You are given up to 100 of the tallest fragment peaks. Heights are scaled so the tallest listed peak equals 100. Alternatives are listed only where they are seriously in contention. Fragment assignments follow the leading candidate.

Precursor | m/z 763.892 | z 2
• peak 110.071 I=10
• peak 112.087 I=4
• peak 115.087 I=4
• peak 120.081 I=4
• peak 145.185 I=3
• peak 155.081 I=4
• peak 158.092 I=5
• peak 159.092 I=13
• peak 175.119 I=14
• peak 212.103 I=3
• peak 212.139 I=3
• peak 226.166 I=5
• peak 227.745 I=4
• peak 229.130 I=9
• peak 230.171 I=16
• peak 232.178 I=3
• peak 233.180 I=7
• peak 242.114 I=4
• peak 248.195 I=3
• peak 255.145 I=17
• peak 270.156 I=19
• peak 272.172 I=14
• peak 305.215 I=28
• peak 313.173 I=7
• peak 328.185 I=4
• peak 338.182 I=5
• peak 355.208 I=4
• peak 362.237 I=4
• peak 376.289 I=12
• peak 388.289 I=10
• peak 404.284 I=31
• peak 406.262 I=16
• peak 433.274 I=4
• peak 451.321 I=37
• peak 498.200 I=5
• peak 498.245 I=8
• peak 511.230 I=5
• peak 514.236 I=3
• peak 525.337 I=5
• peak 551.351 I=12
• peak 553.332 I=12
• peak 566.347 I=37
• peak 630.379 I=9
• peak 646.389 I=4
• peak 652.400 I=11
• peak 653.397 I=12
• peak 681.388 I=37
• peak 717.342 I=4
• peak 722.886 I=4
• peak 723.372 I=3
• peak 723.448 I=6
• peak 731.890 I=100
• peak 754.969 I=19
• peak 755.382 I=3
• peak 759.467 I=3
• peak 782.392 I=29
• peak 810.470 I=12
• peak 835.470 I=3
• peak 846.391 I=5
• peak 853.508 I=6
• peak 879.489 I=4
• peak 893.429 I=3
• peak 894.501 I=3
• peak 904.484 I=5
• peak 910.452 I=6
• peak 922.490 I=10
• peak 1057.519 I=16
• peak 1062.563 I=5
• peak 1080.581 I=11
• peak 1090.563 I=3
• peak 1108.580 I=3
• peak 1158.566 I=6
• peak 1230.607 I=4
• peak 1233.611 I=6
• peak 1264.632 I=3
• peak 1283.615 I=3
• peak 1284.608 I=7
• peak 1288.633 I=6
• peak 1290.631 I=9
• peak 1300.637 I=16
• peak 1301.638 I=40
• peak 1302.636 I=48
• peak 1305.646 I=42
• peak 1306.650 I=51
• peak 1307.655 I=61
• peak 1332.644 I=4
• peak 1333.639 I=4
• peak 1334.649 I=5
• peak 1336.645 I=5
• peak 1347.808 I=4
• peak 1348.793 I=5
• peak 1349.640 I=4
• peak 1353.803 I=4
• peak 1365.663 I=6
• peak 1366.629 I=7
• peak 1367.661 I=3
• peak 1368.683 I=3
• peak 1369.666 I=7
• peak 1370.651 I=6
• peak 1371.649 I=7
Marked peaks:
* 175.12 = y1
* 272.17 = y2
* 846.39 = y7
* 406.26 = b1
* 553.33 = b2
* 681.39 = b3
* 835.47 = b5
* 922.49 = b6
* 1108.58 = b7
* 158.09 = y1-NH3
* 255.15 = y2-NH3
* 355.21 = y3-CH4SO
* 782.39 = y7-CH4SO
* 910.45 = y8-CH4SO
* 1057.52 = y9-CH4SO
* 904.48 = b6-H2O
* 1090.56 = b7-H2O
* 1334.65 = b9-H2O
* 525.34 = a2
* 653.40 = a3
* 894.50 = a6
* 1080.58 = a7
* 731.89 = precursor-CH4SO^2
* 755.38 = precursor-NH3^2
* 112.09 = Imm-R-NH3
* 120.08 = Imm-F
* 159.09 = Imm-W
* 305.22 = whole tag
Top hit: [+304.2071]-TFQPGSWM[+15.9949]PR (high, 99%)
Elemental formula: C63[13C]7H104N16[15N]2O18S | Share of listed intensity explained: 34% | Taxon: Homo sapiens | Neutral mass: 1525.769 Da | Order not fixed by the main ion series: P4-G5

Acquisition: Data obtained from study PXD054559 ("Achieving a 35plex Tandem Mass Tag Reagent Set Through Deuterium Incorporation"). The analysed material came from Homo sapiens. Sample conditions: material: cells. Peptides were produced with trypsin as the protease. Peptide fragmentation: HCD.